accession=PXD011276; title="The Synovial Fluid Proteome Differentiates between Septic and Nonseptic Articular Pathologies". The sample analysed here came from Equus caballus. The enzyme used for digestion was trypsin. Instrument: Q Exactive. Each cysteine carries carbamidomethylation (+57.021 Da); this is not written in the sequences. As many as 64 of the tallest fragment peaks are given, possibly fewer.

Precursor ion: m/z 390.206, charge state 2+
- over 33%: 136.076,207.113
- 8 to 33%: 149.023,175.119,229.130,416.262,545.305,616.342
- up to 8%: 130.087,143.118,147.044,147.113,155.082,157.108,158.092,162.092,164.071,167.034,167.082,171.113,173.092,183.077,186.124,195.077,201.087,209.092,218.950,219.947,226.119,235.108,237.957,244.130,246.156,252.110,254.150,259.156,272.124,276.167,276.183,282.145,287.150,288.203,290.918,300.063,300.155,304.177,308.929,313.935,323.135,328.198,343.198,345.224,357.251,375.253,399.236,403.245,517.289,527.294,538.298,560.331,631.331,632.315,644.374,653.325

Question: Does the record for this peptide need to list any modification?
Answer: No.

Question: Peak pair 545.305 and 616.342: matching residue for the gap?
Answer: Spacing 71.037 -> alanine (A), residue mass 71.037.

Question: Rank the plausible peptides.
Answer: YAEAVAR (high)

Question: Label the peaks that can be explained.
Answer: 136.08 Imm-Y, 143.12 int(AV-CO), 157.11 y(1)-H2O, 158.09 y(1)-NH3, 171.11 int(AV), 173.09 int(AE-CO), 175.12 y(1), 183.08 int(AE-H2O), 201.09 int(AE), 207.11 a(2), 229.13 y(2)-NH3, 235.11 b(2), 246.16 y(2), 272.12 int(AEA), 282.15 int(EAV-H2O), 300.16 int(EAV), 328.20 y(3)-NH3, 345.22 y(3), 399.24 y(4)-NH3, 416.26 y(4), 527.29 y(5)-H2O, 545.31 y(5), 616.34 y(6)

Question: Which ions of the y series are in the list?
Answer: y1, y2, y3, y4, y5 and y6.

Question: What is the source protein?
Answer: Phosphoglycerate kinase 1 (PGK1, P00559), residues 324 to 330; the same sequence is also encoded elsewhere (other genes: 1).